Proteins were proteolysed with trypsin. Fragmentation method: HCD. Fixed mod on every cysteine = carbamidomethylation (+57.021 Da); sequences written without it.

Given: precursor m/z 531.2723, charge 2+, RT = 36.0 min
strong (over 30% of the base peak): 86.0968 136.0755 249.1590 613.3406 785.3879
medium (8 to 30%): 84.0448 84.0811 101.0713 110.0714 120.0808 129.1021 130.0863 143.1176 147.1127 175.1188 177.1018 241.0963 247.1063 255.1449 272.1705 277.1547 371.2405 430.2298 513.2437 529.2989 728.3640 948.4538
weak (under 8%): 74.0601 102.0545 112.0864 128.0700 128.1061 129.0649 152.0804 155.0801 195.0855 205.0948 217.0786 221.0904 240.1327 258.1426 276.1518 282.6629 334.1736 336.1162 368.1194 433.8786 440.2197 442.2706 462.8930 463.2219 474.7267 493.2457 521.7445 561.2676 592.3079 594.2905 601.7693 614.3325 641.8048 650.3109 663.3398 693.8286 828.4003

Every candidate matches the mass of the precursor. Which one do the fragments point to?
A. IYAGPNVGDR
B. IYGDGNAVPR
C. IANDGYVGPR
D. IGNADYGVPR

Answer: B

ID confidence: high
Interpreted peaks: 86.0968 is imm L/I; 136.0755 is imm Y; 785.3879 is y8; 249.1590 is a2; 613.3406 is y6; 175.1188 is y1; 948.4538 is y9; 272.1705 is y2; 277.1547 is b2; 728.3640 is y7; 371.2405 is y3; 255.1449 is y2-NH3; 442.2706 is y4; 112.0864 is imm R-NH3; 336.1162 is int(YGD); 221.0904 is int(YG); 474.7267 is y9^2+; 334.1736 is b3